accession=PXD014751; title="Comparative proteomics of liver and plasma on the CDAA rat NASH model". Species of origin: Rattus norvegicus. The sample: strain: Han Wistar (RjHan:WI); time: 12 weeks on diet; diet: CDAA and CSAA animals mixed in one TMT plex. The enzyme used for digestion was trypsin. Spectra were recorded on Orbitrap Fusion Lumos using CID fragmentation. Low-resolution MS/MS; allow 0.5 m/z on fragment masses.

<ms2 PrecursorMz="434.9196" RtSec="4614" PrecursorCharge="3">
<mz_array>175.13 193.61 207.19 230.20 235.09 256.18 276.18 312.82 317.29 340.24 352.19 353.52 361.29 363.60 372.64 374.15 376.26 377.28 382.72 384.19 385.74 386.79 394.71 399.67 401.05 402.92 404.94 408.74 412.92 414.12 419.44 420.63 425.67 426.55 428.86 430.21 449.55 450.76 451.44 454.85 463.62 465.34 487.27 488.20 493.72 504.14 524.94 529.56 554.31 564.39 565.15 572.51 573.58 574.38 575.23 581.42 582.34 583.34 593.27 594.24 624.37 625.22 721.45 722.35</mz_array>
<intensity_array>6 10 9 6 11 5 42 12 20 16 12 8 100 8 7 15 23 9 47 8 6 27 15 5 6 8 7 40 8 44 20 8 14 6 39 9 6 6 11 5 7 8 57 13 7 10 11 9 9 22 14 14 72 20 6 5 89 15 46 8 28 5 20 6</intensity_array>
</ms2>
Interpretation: [+229.1629]-SPPAPHLQAR
Match probability: 99%
Chemical formula: C55[13C]4H96N17[15N]O15
Monoisotopic mass: 1301.7407 Da
Matched intensity: 48%
Bond coverage: 8 of 9
From protein: 2-oxoadipate dehydrogenase complex component E1 (Dhtkd1, Q4KLP0)
Species: Rattus norvegicus
Observed mass: 1301.737 Da
Termini: one end was not made by the enzyme
Order not shown by the fragments: P3-A4
Marked peaks: {"y(1)": 175.13, "y(3)": 374.15, "y(4)": 487.27, "y(5)": 624.37, "y(5)++": 312.82, "y(6)": 721.45, "y(6)++": 361.29, "y(9)++": 493.72, "b(1)": 317.29, "b(2)": 414.12, "b(4)": 582.34, "b(5)++": 340.24, "b(6)++": 408.74, "b(7)++": 465.34, "b(8)++": 529.56, "a(4)": 554.31, "p-H2O+++": 428.86, "y(4) M+1": 488.20, "b(4) M+1": 583.34, "y(5) M+1": 625.22, "y(6) M+1": 722.35}